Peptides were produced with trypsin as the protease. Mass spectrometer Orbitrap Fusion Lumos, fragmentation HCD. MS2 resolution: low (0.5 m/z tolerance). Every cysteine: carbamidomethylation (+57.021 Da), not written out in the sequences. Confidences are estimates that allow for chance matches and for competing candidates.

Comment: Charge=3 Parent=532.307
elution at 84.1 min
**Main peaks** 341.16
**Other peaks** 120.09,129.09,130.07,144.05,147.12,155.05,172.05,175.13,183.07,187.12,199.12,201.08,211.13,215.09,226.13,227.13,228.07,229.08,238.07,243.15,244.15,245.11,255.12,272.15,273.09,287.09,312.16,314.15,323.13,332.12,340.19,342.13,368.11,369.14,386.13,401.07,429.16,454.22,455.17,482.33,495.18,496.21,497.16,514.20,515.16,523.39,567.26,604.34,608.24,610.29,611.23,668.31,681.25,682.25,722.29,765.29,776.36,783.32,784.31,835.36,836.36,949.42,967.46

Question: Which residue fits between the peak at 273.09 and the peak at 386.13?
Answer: The interval measures 113.04 and matches leucine or isoleucine (L/I), residue mass 113.08.

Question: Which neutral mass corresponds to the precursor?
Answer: Subtract 1.00728 from the m/z and multiply the result by 3: 1593.899 Da.

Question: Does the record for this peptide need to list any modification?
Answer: No, none to report.

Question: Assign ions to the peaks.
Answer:
mz,ion
147.12,y1 +K
244.15,y2 +P
341.16,y3 +P
454.22,y4 +I
567.26,y5 +I
668.31,y6 +T
783.32,y7 +D
967.46,y9 +AL
172.05,b2 +GN
273.09,b3 +T
386.13,b4 +L
515.16,b10 2+
129.09,y1-H2O
226.13,y2-H2O
227.13,y2-NH3
323.13,y3-H2O
155.05,b2-NH3
255.12,b3-H2O
368.11,b4-H2O
610.29,b6-H2O
681.25,b7-H2O
144.05,a2
784.31,y7 13C

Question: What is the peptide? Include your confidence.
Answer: {"GNTLLEALDTIIPPK": 0.99}

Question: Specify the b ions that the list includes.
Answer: b2, b3, b4 and b10.

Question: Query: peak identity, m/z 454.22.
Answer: The peak at m/z 454.22 is assigned to y4, which represents the last 4 residues (IPPK), charge 1+.